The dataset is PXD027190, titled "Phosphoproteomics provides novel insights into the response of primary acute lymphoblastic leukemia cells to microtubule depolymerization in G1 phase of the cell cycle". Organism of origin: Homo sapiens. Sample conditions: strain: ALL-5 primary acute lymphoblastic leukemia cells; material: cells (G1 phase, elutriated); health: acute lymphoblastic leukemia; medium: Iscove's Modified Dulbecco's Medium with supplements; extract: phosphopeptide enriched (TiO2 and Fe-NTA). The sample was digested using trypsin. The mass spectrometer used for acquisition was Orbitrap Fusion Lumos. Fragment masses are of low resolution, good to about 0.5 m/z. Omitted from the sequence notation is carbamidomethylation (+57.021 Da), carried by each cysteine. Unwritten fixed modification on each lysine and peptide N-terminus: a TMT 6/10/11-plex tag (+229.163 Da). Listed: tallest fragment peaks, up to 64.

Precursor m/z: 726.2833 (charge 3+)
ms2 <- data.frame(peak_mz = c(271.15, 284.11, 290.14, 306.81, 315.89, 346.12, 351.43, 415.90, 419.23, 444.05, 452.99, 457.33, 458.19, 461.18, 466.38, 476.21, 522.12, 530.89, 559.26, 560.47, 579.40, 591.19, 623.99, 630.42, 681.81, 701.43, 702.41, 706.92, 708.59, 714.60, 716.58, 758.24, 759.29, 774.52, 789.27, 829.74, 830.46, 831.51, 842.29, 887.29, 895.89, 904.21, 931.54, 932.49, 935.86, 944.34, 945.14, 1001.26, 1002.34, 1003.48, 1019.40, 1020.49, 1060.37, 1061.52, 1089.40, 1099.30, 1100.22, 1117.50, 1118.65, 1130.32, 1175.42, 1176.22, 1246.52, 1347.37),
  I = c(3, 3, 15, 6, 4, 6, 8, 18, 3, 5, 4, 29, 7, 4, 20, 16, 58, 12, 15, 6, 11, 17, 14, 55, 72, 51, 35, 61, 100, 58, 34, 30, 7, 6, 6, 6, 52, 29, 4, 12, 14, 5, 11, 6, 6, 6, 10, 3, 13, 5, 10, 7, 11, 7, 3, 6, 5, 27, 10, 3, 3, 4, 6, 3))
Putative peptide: NNTAAETEDDES(+79.97)DGEDR
How sure: 99%
Modifications: phosphorylation on S12
Chemical formula: C77[13C]4H127N23[15N]O44P
Share of listed intensity explained: 44%
Cleavages seen: 12 of 16
Protein: Nipped-B-like protein (NIPBL, Q6KC79)
Residues: 2661-2677
Organism: Homo sapiens
Neutral mass: 2175.828 Da
Order taken from the database: N1-A4, D16-R17
Fragment ions: 290.14 y2, 415.90 b6 2+, 419.23 y3, 466.38 b7 2+, 476.21 y4, 530.89 b8 2+, 559.26 b3 or y9 2+, 579.40 b9-H2O 2+, 591.19 y5, 623.99 y10 2+, 630.42 b4, 701.43 b5, 758.24 y6, 759.29 y6 isotope, 774.52 y13 2+, 789.27 y7-H3PO4, 830.46 b6, 831.51 b6 isotope, 842.29 b13-H2O 2+, 887.29 y7, 931.54 b7, 932.49 b7 isotope, 944.34 b15 2+, 1002.34 y8, 1003.48 y8 isotope, 1019.40 y9-H3PO4, 1020.49 y9-H3PO4 isotope, 1099.30 y9-H2O, 1100.22 y9-H2O isotope, 1175.42 b9, 1246.52 y10, 1347.37 y11